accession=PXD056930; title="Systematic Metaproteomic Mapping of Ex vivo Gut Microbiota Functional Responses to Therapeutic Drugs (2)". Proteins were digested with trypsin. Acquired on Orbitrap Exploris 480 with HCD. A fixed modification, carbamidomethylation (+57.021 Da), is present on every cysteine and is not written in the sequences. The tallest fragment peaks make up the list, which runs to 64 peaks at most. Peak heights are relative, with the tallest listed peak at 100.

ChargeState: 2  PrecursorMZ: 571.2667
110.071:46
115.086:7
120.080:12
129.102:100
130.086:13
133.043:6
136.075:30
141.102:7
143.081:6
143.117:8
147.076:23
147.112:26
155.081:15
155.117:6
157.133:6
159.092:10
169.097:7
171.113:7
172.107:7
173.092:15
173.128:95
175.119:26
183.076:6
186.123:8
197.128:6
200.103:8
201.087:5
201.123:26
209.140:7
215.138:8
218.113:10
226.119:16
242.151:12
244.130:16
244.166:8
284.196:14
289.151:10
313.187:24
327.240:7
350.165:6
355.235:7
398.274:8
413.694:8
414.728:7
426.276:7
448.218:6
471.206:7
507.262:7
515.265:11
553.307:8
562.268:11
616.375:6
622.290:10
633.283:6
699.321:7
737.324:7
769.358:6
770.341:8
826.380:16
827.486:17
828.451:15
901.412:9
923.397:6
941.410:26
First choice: TVDGPSHKDW [possible, 60%]; another sequence or form [possible, 40%]
Measured neutral mass: 1140.519 Da
Peak annotations:
* 110.071 = Imm-H
* 159.092 = Imm-W
* 173.128 = a2
* 201.123 = b2
* 413.694 = y7 2+
* 448.218 = y3
* 471.206 = y8 2+
* 562.268 = precursor-H2O 2+
* 769.358 = y6
* 826.380 = y7
* 923.397 = y8-H2O
* 941.410 = y8